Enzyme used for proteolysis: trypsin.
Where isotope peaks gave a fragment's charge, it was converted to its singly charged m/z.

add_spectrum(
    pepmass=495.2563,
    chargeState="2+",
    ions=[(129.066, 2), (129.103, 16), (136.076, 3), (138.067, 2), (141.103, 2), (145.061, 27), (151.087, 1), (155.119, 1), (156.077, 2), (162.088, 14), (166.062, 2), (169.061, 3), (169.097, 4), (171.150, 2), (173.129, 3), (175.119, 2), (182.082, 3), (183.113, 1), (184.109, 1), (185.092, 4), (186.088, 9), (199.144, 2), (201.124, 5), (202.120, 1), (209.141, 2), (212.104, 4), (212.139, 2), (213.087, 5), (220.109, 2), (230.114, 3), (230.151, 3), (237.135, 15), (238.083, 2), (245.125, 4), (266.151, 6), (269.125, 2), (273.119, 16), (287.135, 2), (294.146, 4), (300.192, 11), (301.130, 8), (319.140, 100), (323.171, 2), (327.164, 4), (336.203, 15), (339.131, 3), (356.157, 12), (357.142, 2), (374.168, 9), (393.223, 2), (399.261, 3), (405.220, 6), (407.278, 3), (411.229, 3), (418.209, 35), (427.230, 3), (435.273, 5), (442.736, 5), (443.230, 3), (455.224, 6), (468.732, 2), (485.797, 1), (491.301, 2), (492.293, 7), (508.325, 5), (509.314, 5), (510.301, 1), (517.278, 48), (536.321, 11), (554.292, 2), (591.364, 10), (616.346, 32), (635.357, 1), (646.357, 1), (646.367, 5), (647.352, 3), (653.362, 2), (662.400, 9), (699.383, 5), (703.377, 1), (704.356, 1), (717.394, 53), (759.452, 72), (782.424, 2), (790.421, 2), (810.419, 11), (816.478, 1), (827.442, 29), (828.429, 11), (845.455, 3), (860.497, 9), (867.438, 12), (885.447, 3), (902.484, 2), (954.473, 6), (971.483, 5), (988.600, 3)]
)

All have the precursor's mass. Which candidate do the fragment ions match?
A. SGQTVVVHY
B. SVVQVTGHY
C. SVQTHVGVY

Option A: SGQTVVVHY. Ion types: b and y; matched: 10 for A, 3 for B and 2 for C.

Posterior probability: 99%
Assigned peaks: {"imm Y": 136.08, "b2": 145.06, "int(VV-CO)": 171.15, "int(TV-CO)": 173.13, "y1": 182.08, "int(TV-H2O)": 183.11, "int(GQ)": 186.09, "int(VV)": 199.14, "int(TV)": 201.12, "int(QT-CO)": 202.12, "int(VH-CO)": 209.14, "int(QT-H2O)": 212.10, "int(QT)": 230.11, "int(VH)": 237.14, "a3": 245.13, "int(GQT-H2O)": 269.13, "b3": 273.12, "int(GQT)": 287.14, "int(TVV)": 300.19, "y2-H2O": 301.13, "y2": 319.14, "int(VVH)": 336.20, "b4-H2O": 356.16, "b4-NH3": 357.14, "b4": 374.17, "int(TVVV)": 399.26, "y3": 418.21, "int(VVVH)": 435.27, "y8-H2O^2": 442.74, "y8-NH3^2": 443.23, "b5-H2O": 455.22, "y4": 517.28, "b6-H2O": 554.29, "y5": 616.35, "b7-H2O": 653.36, "y6-H2O": 699.38, "y6": 717.39, "b8-H2O": 790.42, "y7-H2O": 827.44, "y7-NH3": 828.43, "y7": 845.46, "y8-NH3": 885.45}